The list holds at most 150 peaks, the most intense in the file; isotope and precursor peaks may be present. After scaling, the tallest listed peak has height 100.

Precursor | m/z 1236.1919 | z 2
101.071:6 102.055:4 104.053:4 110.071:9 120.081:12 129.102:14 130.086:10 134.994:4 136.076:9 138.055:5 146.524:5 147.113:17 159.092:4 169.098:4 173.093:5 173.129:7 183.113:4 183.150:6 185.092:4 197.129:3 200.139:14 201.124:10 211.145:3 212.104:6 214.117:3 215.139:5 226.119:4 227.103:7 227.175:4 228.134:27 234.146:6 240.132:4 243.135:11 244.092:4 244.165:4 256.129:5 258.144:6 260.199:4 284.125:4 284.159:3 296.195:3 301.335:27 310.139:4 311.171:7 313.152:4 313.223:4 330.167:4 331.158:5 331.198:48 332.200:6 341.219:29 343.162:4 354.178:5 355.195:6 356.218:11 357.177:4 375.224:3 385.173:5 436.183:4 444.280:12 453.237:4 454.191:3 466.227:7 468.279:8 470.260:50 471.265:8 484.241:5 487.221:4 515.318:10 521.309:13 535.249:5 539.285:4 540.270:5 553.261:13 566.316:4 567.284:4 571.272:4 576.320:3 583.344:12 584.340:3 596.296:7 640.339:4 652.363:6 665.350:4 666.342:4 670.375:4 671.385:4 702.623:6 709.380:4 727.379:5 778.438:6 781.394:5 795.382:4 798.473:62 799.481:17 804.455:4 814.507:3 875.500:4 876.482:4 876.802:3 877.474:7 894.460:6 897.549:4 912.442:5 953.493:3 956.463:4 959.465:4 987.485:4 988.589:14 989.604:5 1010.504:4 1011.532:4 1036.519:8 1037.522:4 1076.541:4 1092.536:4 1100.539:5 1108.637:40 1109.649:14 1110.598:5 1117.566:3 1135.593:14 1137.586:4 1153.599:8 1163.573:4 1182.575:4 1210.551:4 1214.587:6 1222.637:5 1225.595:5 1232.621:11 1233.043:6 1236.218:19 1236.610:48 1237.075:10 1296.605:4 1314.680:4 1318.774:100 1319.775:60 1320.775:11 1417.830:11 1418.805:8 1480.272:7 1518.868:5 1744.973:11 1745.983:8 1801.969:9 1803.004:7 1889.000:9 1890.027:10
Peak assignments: 102.055 = imm. E, 129.102 = y1-H2O+, 130.086 = y1-NH3+, 147.113 = y1+, 173.129 = int(IS-CO), 183.113 = int(IS-H2O), 183.150 = int(PL-CO), 185.092 = int(PS), 197.129 = int(VP), 200.139 = a2+, 201.124 = int(IS), 211.145 = int(PL), 212.104 = int(PN), 214.117 = int(NV), 215.139 = int(LE-CO), 227.103 = int(PE), 227.175 = int(LL), 228.134 = b2+, 234.146 = y2+, 240.132 = int(ISG-H2O), 243.135 = int(LE), 258.144 = int(ISG), 284.125 = int(GPE), 284.159 = int(VPS), 311.171 = int(PNV), 313.223 = a3+, 330.167 = int(EIS), 331.198 = y3+, 332.200 = y3+ iso1, 341.219 = b3+, 355.195 = int(ISGP), 356.218 = int(LLE), 385.173 = int(GPET), 444.280 = y4+, 453.237 = b4-NH3+, 468.279 = int(PSVAL), 470.260 = b4+, 471.265 = b4+ iso1, 515.318 = y5+, 521.309 = int(PLPNV), 566.316 = b5-NH3+, 583.344 = b5+, 652.363 = b6-H2O+, 670.375 = b6+, 709.380 = b7-H2O+, 798.473 = y8+, 799.481 = y8+ iso1, 897.549 = y9+, 953.493 = b9+, 1036.519 = b10-H2O+, 1037.522 = b10-H2O+ iso1, 1108.637 = y11+, 1109.649 = y11+ iso1, 1135.593 = b11-H2O+, 1153.599 = b11+, 1318.774 = y13+, 1319.775 = y13+ iso1, 1320.775 = y13+ iso2, 1417.830 = y14+, 1518.868 = y15+, 1744.973 = y17+, 1745.983 = y17+ iso1
Assignment: NLLEISGPETVPLPNVPSVALPSK
How sure: 0.99
Modifications: none
Calculated mass: 2470.3683 Da
Intensity explained: 60%
Bond coverage: 17 of 23
Protein match: Charged multivesicular body protein 4b (Chmp4b, Q9D8B3)
Position in protein: 179-202
Species: Mus musculus
Measured neutral mass: 2470.369 Da
Stretches of unproven order: N1-L2, P8-E9, P12-L13, P14-N15, P17-V19

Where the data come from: The sample was obtained from Mus musculus. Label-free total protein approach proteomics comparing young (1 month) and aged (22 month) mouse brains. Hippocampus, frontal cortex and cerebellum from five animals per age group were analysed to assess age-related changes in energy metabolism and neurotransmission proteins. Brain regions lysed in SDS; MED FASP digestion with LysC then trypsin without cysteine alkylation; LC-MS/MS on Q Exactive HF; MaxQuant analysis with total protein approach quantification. The sample: strain: C57BL/10J; extract: SDS lysate, MED FASP LysC and trypsin digest. Proteolysis: trypsin. Peptides were fragmented with HCD and the spectra were recorded on Q Exactive HF.